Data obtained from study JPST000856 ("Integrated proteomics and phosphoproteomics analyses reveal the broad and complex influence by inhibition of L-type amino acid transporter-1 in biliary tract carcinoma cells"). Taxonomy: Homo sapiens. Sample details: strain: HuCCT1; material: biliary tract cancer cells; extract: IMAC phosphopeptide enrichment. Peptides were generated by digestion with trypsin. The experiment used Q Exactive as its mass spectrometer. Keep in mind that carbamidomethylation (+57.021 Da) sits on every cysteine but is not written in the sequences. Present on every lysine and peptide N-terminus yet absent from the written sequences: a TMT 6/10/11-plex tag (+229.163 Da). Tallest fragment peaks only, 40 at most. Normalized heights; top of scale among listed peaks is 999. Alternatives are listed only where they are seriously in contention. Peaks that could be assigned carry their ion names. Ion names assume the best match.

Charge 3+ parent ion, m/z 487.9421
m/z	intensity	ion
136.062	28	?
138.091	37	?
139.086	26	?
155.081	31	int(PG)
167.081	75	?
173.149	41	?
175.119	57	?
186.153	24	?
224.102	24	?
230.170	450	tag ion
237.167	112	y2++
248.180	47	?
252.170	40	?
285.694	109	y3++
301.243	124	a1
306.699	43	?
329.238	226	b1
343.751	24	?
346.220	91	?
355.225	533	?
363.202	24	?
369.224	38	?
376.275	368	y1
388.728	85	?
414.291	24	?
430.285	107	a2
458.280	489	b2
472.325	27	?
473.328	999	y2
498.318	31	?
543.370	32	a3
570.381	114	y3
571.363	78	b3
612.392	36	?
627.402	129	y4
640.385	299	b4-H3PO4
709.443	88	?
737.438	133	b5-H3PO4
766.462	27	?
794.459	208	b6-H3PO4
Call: VELS[Phospho]PGPPK (good, 90%)
Calculated monoisotopic mass: 1460.8046 Da | Precursor error: -0.1 ppm | Neutral mass: 1460.804 Da | Order not shown by the fragments: S4-P5